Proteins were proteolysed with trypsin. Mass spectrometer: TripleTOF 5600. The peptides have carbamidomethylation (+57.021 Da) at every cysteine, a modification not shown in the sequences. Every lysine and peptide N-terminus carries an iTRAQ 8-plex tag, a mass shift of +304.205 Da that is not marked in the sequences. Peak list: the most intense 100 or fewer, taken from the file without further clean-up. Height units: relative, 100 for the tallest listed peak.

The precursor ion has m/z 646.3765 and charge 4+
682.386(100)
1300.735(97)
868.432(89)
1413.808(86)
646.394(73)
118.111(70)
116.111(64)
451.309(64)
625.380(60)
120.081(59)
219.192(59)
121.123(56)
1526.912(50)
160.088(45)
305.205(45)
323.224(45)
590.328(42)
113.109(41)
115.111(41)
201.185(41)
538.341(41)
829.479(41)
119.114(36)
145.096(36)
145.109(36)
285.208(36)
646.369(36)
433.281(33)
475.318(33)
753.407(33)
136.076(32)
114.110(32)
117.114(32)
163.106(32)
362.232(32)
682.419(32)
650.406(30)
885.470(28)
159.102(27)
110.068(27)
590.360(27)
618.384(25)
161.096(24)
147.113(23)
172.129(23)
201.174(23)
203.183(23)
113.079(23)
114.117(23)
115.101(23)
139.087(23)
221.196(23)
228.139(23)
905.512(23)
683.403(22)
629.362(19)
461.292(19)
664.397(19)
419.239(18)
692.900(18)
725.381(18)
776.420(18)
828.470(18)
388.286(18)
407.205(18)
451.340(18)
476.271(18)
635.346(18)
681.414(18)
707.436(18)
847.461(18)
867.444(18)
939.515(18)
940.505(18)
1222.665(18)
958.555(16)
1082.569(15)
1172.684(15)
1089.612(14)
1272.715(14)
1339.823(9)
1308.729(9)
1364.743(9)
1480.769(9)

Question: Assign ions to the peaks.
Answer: y2 +SK (538.341) | y3 +S (625.380) | y5 +FG (829.479) | b1 +G (362.232) | b2 +I (475.318) | b4 +DY (753.407) | b5 +D (868.432) | b6 +K (1300.735) | b7 +L (1413.808) | b8 +I (1526.912) | y4-H2O (664.397) | y6-H2O (939.515) | y6-NH3 (940.505) | Y immonium (136.076) | reporter ion (113.109) | reporter ion (114.110) | reporter ion (114.117) | reporter ion (115.111) | reporter ion (116.111) | reporter ion (117.114) | reporter ion (118.111) | reporter ion (119.114)

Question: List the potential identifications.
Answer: GIDYDKLIVQFGSSK [almost certain, 99%]

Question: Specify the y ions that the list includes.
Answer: y2, y3 and y5.